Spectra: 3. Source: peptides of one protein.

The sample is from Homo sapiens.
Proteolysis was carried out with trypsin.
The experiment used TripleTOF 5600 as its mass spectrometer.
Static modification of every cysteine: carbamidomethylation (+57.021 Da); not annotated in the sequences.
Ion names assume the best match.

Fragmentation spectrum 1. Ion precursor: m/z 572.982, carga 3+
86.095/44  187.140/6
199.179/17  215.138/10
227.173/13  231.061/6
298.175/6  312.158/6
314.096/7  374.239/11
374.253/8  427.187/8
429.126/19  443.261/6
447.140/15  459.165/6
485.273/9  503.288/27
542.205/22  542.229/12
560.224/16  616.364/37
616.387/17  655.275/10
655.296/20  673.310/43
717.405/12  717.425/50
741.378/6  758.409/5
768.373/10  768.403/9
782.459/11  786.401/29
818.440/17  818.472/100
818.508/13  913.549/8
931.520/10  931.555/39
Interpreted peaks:
ion	m/z
y3	374.239
y4	503.288
y5	616.364
y6	717.405
y7	818.472
y8	931.555
b2	227.173
b6	673.310
b7	786.401
y4-H2O	485.273
y8-H2O	913.549
b6-H2O	655.296
b7-H2O	768.373
a2	199.179
internal DD	231.061
internal DDDT	447.140
Imm-L/I	86.095
First choice: ILDDDTIITTLENLK, 99%

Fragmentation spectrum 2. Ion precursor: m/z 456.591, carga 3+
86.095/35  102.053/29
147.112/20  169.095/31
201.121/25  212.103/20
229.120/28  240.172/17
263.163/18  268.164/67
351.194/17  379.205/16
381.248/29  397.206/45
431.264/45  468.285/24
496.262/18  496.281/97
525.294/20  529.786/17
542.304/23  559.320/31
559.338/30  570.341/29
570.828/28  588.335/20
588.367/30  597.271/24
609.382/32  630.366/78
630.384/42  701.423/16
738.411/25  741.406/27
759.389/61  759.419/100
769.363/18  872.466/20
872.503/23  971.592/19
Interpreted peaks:
ion	m/z
y1	147.112
y4	431.264
y5	559.320
y6	630.366
y7	759.389
y8	872.503
b2	229.120
b4	397.206
b5	496.281
b7	738.411
y5-NH3	542.304
y7-H2O	741.406
b4-H2O	379.205
a2	201.121
a5	468.285
Imm-L/I	86.095
First choice: VEPAVIEAQNAVK, 99%

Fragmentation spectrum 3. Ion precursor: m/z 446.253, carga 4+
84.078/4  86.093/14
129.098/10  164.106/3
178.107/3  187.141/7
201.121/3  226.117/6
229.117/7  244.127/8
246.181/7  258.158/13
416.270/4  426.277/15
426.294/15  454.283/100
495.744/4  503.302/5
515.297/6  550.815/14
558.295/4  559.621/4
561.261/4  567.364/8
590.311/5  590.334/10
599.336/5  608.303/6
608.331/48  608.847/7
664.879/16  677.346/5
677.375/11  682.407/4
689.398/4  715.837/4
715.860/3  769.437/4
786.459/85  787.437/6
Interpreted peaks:
ion	m/z
y3	416.270
y4	503.302
y5	590.334
y6	689.398
y7	786.459
y9 2+	515.297
y10 2+	550.815
y11 2+	608.331
y12 2+	664.879
b2	258.158
b3 2+	178.107
b4	454.283
b5	567.364
b6	682.407
y7-NH3	769.437
y11-H2O 2+	599.336
First choice: RTPVIDADKPVSSQLR, 99%

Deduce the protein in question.
Cytoplasmic dynein 1 heavy chain 1 (DYNC1H1, Q14204).